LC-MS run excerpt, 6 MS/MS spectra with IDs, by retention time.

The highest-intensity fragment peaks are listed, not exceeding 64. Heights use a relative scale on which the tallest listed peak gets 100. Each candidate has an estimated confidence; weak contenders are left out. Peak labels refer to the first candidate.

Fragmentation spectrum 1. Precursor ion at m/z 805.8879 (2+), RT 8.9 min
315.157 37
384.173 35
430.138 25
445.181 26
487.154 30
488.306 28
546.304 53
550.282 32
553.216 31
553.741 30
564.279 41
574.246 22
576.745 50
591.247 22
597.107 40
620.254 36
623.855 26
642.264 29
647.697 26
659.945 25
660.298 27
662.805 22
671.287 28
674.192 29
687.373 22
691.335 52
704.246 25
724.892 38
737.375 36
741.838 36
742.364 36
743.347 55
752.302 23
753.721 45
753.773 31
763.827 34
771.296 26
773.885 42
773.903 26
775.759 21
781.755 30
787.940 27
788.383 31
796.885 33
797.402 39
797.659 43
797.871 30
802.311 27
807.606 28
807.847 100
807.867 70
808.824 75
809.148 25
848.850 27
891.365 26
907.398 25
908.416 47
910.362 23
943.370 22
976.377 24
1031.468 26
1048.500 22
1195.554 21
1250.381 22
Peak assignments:
488.306 → y(4)
1048.500 → y(9)
1195.554 → y(10)
741.838 → y(13)(2+)
553.741 → b(10)-17(2+)
773.903 → precursor-64(2+)
796.885 → precursor-18(2+)
797.402 → precursor-17(2+)
Peptide call: KVTSM(+15.99)ESQTDDIIK
How sure: probable
Mass error: -15.9 ppm
Explained intensity: 11%
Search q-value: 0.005
Neutral mass: 1609.761 Da

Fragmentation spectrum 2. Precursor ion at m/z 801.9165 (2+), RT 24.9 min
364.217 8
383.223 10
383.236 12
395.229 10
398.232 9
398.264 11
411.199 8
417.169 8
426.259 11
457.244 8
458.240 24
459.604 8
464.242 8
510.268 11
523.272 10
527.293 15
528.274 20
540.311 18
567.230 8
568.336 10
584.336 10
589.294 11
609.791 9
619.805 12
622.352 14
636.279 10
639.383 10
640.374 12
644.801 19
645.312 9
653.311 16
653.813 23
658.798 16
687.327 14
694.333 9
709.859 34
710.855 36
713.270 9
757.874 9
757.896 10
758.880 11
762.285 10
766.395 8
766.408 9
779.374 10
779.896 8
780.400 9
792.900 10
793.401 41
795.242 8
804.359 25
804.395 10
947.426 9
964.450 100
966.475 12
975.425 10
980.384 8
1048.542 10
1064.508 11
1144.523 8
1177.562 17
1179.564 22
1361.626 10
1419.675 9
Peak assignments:
457.244 → y(3)
528.274 → y(4)
779.374 → y(6)
964.450 → y(8)
1177.562 → y(10)
589.294 → y(10)(2+)
653.311 → y(11)(2+)
709.859 → y(12)(2+)
766.408 → y(13)(2+)
540.311 → b(5)
639.383 → b(6)
510.268 → y(4)-18
947.426 → y(8)-17
644.801 → y(11)-17(2+)
757.896 → y(13)-17(2+)
622.352 → b(6)-17
792.900 → precursor-18(2+)
793.401 → precursor-17(2+)
653.813 → y(11)(2+) 13C
Peptide call: AILQNVGQNHAYFK
How sure: confident
Mass error: -8.1 ppm
Explained intensity: 43%
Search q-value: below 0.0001
Neutral mass: 1601.818 Da

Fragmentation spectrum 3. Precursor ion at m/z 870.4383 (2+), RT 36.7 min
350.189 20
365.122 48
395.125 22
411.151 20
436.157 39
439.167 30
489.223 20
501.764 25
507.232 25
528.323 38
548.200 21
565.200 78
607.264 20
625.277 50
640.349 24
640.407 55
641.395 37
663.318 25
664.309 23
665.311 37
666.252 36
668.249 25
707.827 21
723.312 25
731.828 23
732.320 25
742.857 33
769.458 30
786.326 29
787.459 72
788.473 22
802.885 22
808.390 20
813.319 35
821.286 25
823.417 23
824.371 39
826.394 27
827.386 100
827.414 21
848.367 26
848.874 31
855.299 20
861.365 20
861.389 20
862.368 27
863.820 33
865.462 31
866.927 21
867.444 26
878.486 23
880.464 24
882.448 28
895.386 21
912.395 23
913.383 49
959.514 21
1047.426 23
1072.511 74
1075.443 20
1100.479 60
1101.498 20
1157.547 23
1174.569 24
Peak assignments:
625.277 → y(5)
824.371 → y(7)
1100.479 → y(9)
787.459 → b(7)
607.264 → y(5)-18
769.458 → b(7)-18
Peptide call: KVDAIIFEAQDAEYK
How sure: probable
Mass error: -9.0 ppm
Explained intensity: 14%
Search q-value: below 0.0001
Neutral mass: 1738.862 Da

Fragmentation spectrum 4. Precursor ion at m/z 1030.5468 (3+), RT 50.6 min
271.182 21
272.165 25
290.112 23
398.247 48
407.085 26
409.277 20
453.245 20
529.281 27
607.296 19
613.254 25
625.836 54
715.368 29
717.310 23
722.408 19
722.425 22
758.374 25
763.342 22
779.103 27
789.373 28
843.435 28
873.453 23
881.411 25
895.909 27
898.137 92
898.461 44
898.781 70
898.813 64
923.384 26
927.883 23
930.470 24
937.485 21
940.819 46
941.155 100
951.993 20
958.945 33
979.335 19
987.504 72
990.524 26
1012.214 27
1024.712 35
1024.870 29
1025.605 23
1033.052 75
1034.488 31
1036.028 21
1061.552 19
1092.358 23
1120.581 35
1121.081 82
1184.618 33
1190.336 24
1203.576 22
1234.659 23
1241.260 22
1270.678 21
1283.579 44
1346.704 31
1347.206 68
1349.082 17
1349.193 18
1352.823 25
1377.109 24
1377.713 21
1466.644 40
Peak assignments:
715.368 → y(6)
843.435 → y(7)
1377.713 → y(12)
873.453 → y(16)(2+)
937.485 → y(17)(2+)
1120.581 → y(21)(2+)
1184.618 → y(22)(2+)
1346.704 → y(26)(2+)
398.247 → b(4)
722.425 → b(8)
1024.870 → precursor-17(3+)
1121.081 → y(21)(2+) 13C
1347.206 → y(26)(2+) 13C
Peptide call: GLVQPGAVQPGLVQPGVDQHGLVQPDSLQR
How sure: probable
Mass error: -7.5 ppm
Explained intensity: 22%
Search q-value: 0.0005
Neutral mass: 3088.619 Da

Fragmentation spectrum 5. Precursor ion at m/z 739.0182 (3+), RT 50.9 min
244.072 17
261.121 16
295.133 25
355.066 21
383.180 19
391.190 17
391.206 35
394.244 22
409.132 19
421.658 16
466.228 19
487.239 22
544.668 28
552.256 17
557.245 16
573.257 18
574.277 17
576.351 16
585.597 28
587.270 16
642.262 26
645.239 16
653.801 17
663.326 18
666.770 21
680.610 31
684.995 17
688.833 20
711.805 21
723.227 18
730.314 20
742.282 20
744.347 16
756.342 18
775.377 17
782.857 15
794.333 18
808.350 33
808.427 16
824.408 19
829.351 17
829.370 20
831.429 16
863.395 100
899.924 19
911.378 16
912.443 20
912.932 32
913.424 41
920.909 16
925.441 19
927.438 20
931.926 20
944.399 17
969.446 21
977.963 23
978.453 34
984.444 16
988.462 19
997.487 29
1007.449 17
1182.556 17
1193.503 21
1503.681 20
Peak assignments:
391.206 → y(3)
977.963 → y(19)(2+)
261.121 → b(2)
573.257 → b(6)
997.487 → b(10)
863.395 → b(17)(2+)
912.932 → b(18)(2+)
978.453 → b(19)(2+)
756.342 → y(7)-17
969.446 → b(19)-18(2+)
Peptide call: YPPGGTPVEVSKDDPGEVMQL
How sure: probable
Mass error: -8.4 ppm
Explained intensity: 23%
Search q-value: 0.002
Neutral mass: 2214.033 Da

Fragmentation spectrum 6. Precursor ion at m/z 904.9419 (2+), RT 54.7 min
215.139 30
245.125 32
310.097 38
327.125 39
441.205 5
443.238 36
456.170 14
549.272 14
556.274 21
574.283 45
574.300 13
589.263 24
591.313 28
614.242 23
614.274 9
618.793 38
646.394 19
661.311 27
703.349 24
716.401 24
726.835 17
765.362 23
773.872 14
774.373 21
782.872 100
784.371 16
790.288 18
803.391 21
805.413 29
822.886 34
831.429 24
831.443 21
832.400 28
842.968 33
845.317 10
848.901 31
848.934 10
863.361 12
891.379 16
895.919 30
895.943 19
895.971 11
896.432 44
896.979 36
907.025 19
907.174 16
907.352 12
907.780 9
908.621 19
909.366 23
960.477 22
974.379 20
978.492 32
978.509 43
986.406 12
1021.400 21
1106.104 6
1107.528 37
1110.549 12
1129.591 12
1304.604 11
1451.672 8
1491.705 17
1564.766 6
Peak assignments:
716.401 → y(6)
831.443 → y(7)
978.509 → y(8)
1107.528 → y(9)
1451.672 → y(12)
1564.766 → y(13)
782.872 → y(13)(2+)
574.283 → b(5)
960.477 → y(8)-18
1304.604 → y(11)-18
773.872 → y(13)-18(2+)
774.373 → y(13)-17(2+)
556.274 → b(5)-18
822.886 → b(14)-18(2+)
895.943 → precursor-18(2+)
896.432 → precursor-17(2+)
Peptide call: LMLESQEFDHFLATK
How sure: confident
Mass error: -6.8 ppm
Explained intensity: 32%
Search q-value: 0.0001
Neutral mass: 1807.869 Da

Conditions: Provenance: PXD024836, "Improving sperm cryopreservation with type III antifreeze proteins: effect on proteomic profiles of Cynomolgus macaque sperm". Sample conditions: organism: Macaca fascicularis; material: sperm. Digestion was done with trypsin. The experiment used timsTOF Pro as its mass spectrometer.